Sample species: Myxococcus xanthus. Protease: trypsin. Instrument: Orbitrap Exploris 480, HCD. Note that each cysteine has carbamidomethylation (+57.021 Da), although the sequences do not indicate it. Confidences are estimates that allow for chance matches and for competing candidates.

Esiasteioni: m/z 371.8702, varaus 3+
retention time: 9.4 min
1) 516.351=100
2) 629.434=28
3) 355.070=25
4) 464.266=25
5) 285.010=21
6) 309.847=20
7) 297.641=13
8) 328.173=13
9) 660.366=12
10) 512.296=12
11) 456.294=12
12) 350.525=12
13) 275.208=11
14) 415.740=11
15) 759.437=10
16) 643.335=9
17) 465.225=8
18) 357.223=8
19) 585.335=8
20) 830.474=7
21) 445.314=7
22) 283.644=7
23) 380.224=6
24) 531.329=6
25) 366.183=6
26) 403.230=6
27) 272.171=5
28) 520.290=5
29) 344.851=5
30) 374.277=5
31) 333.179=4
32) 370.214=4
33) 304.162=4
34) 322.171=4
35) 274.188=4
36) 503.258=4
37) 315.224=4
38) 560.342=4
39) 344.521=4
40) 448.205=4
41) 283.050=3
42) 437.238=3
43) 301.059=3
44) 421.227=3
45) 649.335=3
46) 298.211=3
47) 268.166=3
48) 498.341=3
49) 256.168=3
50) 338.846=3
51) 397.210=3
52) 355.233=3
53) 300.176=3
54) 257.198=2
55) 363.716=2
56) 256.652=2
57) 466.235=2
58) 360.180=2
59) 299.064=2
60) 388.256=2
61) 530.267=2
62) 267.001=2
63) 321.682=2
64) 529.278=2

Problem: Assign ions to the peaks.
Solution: 304.162 y2 | 403.230 y3 | 531.329 y4 | 660.366 y5 | 759.437 y6 | 380.224 y6++ | 830.474 y7 | 415.740 y7++ | 464.266 y8++ | 309.847 y8+++ | 643.335 y5-NH3 | 321.682 y5-H2O++ | 322.171 y5-NH3++ | 397.210 b8-NH3++ | 268.166 int(PAV)

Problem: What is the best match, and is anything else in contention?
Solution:
#1 ADPAVEKVER - very likely
Probably co-isolated: IIAAVKK, charge 2, m/z 371.76; its peaks: 275.208 y2 | 298.211 b3 | 374.277 y3 | 445.314 y4 | 516.351 y5 | 629.434 y6